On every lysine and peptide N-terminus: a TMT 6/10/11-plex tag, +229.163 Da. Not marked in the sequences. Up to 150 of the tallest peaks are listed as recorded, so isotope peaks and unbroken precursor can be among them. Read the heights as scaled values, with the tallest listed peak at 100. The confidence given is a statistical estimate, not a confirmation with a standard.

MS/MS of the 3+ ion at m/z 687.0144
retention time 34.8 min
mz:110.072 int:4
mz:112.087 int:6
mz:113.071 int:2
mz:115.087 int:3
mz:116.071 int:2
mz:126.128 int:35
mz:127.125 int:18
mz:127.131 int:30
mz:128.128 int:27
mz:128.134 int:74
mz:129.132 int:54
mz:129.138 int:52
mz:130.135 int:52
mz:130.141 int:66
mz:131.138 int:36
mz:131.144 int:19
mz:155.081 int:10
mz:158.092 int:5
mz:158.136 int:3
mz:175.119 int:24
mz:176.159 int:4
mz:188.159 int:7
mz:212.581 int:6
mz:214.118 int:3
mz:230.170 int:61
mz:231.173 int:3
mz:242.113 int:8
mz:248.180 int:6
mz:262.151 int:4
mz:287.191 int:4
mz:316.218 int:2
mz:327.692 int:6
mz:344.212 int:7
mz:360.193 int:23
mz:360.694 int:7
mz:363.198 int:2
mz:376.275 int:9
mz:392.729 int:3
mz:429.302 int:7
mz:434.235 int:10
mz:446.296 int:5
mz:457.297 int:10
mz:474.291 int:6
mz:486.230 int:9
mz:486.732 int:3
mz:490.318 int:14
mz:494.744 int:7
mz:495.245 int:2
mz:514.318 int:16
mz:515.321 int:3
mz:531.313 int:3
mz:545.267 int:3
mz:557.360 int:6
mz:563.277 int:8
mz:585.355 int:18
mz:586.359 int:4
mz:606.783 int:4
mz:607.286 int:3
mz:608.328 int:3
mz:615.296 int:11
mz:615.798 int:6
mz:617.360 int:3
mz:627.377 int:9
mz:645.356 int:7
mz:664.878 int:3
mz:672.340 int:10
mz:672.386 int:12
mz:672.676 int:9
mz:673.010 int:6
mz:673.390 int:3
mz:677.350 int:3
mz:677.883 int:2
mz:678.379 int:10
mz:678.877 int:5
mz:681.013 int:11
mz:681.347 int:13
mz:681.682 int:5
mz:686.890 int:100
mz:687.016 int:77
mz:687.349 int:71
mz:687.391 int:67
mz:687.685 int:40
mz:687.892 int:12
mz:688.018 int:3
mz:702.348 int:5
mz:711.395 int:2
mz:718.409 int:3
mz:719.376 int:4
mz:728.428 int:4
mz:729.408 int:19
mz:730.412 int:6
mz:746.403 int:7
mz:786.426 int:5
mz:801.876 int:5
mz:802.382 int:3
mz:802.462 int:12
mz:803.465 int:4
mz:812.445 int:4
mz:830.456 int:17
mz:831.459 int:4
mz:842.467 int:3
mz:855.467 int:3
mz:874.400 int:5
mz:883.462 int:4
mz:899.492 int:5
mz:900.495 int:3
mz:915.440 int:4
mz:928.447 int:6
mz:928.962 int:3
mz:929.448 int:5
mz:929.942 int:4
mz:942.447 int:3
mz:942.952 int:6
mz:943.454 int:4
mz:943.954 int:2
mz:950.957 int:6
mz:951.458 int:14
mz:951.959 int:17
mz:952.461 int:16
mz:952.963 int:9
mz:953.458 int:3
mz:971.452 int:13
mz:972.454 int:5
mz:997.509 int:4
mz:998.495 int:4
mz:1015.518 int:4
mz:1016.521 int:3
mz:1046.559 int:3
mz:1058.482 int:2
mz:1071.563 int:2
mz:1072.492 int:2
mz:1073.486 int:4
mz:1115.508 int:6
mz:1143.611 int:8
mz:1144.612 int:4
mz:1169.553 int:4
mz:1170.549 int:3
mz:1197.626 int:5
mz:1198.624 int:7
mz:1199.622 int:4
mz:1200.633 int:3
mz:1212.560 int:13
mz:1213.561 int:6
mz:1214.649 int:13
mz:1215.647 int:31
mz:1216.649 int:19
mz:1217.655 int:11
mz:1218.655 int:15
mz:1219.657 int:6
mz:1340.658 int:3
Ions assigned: y(1) +R 175.119, y(2) +S 262.151, y(3) +T 363.198, y(4) +A 434.235, y(5) +E 563.277, y(6) +R 719.376, y(6) 2+ 360.193, y(9) 2+ +PGD 494.744, y(12) 2+ +PGS 615.296, y(17) 2+ 801.876, b(1) +G 287.191, b(2) +G 344.212, b(3) +L 457.297, b(4) +G 514.318, b(5) +A 585.355, b(6) +S 672.386, b(7) +G 729.408, b(8) +T 830.456, b(11) +PGS 1071.563, b(14) +PGD 1340.658, y(1)-NH3 158.092, y(5)-H2O 545.267, y(6)-NH3 702.348, y(8)-NH3 874.400, y(9)-NH3 971.452, y(9)-NH3 2+ 486.230, y(10)-NH3 1058.482, y(11)-NH3 1115.508, y(12)-NH3 1212.560, y(12)-NH3 2+ 606.783, b(7)-H2O 711.395, b(8)-H2O 812.445, a(2) 316.218, a(3) 429.302, a(5) 557.360, a(8) 802.462, precursor-H2O 3+ 681.013, precursor 3+ 687.016, PG internal 155.081, PGS internal 242.113, immonium R-NH3 112.087, intact tag 230.170, reporter 126.128, reporter 127.125, reporter 127.131, reporter 128.128, reporter 128.134, reporter 129.132, reporter 129.138, reporter 130.135, reporter 130.141, reporter 131.138, reporter 131.144, intact tag M+1 231.173, y(6) 2+ M+1 360.694, y(9)-NH3 2+ M+1 486.732, y(9) 2+ M+1 495.245, b(4) M+1 515.321, b(5) M+1 586.359, y(12)-NH3 2+ M+1 607.286, y(12) 2+ M+1 615.798, b(6) M+1 673.390, precursor-H2O 3+ M+1 681.347, precursor-H2O 3+ M+2 681.682, precursor 3+ M+1 687.349, precursor 3+ M+2 687.685, precursor 3+ M+3 688.018, b(7) M+1 730.412, y(17) 2+ M+1 802.382, a(8) M+1 803.465, b(8) M+1 831.459, y(9)-NH3 M+1 972.454, y(12)-NH3 M+1 1213.561
Rank 1: GGLGASGTPGSPGDREATSR
Estimated confidence: 0.99
Competing matches: none close
Elemental formula: C80[13C]4H140N27[15N]O32 | Monoisotopic mass: 2058.0293 Da | Mass error: -3.8 ppm | Matched intensity: 64% | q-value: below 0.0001 | Precursor neutral mass: 2058.021 Da

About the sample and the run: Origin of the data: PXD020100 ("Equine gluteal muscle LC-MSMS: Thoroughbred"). Biological source: Equus caballus. Experimental condition: strain: Thoroughbred; material: gluteus medius muscle; mixed groups: 5 RER-susceptible and 5 control horses in one TMT11 multiplex. Proteolysis: trypsin. The spectra were recorded on Q Exactive HF.